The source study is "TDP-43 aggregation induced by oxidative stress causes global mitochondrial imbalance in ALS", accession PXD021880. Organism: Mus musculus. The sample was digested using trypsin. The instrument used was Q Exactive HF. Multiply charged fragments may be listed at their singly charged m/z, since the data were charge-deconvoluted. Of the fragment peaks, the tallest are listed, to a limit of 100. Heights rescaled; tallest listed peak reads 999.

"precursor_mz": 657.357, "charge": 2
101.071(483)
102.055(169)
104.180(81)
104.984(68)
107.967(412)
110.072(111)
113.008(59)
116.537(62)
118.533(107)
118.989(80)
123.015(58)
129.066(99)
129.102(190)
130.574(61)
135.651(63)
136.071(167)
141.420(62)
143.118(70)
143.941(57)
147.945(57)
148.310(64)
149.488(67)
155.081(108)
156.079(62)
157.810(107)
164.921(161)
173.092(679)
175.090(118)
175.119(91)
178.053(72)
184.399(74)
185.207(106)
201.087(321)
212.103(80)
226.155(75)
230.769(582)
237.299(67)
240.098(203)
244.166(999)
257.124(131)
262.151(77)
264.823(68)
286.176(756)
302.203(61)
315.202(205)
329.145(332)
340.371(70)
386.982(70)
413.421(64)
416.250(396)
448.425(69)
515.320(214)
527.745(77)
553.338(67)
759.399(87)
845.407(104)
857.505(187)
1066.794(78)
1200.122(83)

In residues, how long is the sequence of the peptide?
Number of residues: 12.

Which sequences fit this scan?
AEQQQTLVTAPK, very strong

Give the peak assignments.
| m/z | ion |
|---|---|
| 244.17 | y2 |
| 173.09 | a2 |
| 101.07 | Q immonium |
| 416.25 | y4 |
| 329.15 | b3 |
| 201.09 | b2 |
| 515.32 | y5 |
| 315.20 | y3 |
| 129.10 | y1-H2O |
| 857.51 | y8 |
| 102.06 | E immonium |
| 226.16 | y2-H2O |